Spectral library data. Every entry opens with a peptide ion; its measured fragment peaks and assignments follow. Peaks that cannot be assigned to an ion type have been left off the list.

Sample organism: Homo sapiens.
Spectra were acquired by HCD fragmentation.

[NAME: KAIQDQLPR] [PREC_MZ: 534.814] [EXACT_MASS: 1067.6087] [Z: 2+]
mz, Abundance, ion
112.09, 3, imm(R-NH3)
158.09, 7, y1-NH3
175.12, 55, y1
182.13, 7, b2-H2O
183.11, 28, b2-NH3
200.14, 11, b2
255.15, 12, y2-NH3
272.17, 50, y2
295.21, 23, b3-H2O
313.23, 6, b3
385.26, 6, y3
495.30, 11, y4-H2O
513.32, 100, y4
556.31, 11, b5
628.34, 54, y5
666.36, 7, b6-H2O
739.38, 13, y6-NH3
756.40, 73, y6
869.49, 48, y7
940.52, 99, y8
$$$$
Conf.: 99%

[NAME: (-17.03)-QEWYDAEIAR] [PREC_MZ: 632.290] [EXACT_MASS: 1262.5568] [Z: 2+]
mz, Abundance, ion
136.08, 39, imm(Y)
157.11, 2, y1-H2O
158.09, 7, y1-NH3
159.09, 90, imm(W)
175.12, 35, y1
185.13, 2, int. IA
187.07, 3, int. DA
201.09, 4, int. AE
215.14, 1, int. EI-CO
223.07, 2, b2-H2O
225.13, 1, int. EI-H2O
229.13, 9, y2-NH3
241.08, 7, b2
243.14, 1, int. EI
246.16, 27, y2
251.10, 1, int. YD-CO
279.10, 4, int. YD
314.17, 2, int. AEI
316.12, 4, int. DAE
342.22, 5, y3-NH3
359.24, 45, y3
399.17, 9, a3
409.15, 8, b3-H2O
427.16, 39, b3
429.20, 1, int. DAEI
465.18, 11, int. WYD
470.28, 6, y4-H2O
471.26, 1, y4-NH3
479.18, 2, int. YDAE
488.29, 35, y4
559.32, 83, y5
562.23, 2, a4
590.23, 4, b4
656.34, 4, y6-H2O
657.33, 4, y6-NH3
674.35, 100, y6
819.40, 2, y7-H2O
837.41, 28, y7
$$$$
Conf.: 99%